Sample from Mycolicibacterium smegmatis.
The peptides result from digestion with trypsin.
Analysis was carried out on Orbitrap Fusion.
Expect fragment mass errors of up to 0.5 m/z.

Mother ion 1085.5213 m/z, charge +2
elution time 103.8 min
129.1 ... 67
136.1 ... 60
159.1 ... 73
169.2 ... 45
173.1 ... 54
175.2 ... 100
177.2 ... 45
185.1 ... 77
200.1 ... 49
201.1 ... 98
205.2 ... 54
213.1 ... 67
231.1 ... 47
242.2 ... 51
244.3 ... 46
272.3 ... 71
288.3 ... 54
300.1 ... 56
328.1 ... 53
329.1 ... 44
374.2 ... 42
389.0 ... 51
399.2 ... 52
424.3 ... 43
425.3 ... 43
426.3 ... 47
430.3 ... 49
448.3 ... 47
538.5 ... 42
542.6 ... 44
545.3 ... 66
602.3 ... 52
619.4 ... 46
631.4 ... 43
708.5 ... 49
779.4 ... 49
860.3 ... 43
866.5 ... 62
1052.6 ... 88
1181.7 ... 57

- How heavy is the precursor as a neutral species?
  The m/z less the proton mass (1.00728), all multiplied by 2, is 2169.028 Da.

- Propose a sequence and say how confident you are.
  GFDGVDPDWEWSAGLLHLR
Match confidence: almost certain
Alternatives: none

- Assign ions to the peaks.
  159.1: Imm-W | 175.2: y1 | 177.2: a2 | 205.2: b2 | 288.3: y2 | 425.3: y3 | 448.3: a5 | 538.5: y4 | 708.5: y6 | 779.4: y7 | 866.5: y8 | 1052.6: y9 | 1181.7: y10

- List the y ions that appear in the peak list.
  y1, y2, y3, y4, y6, y7, y8, y9 and y10.

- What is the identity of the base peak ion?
  It is y1 at m/z 175.2: the last residue (R), charge 1+.

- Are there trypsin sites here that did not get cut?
  None present.

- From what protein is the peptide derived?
  Iron-containing redox enzyme family protein (MSMEG_1773, A0QTA7), residues 67 to 85 (shared; other genes: 1).